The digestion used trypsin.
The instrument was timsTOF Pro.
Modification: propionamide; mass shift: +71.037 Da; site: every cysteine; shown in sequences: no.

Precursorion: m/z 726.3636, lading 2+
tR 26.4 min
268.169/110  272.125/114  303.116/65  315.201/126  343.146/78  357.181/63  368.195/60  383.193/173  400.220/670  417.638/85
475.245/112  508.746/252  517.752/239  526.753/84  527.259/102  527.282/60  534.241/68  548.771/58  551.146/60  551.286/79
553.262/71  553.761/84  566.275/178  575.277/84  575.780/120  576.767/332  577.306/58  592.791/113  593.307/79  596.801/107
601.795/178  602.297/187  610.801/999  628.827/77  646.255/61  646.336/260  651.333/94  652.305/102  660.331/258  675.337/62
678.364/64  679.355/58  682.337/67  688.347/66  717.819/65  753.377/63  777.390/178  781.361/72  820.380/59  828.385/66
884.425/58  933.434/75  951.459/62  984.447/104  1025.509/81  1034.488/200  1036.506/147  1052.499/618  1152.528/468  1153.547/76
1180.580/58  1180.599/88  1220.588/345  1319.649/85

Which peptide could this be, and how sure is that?
SPSPTVHASSTPAVN, confident, 99%

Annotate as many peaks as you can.
mz,ion
272.125,b3
383.193,y4-NH3
400.220,y4
517.752,b11-H2O++
526.753,b11++
527.259,b11++ iso1
551.286,b6-H2O
566.275,b12-H2O++
575.277,b12++
593.307,internal PTVHAS
601.795,b13-H2O++
602.297,b13-H2O++ iso1
610.801,b13++
651.333,b14-H2O++
660.331,b14++
675.337,y7
688.347,b7-H2O
777.390,b8
933.434,b10-H2O
951.459,b10
1034.488,b11-H2O
1052.499,b11
1180.599,y12
1220.588,b13
1319.649,b14

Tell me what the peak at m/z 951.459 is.
m/z 951.459 is identified as b10, representing the first 10 residues (SPSPTVHASS), charge 1+.

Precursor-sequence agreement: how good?
The theoretical value, m/z 726.3599, yields a relative error of +5.1 ppm.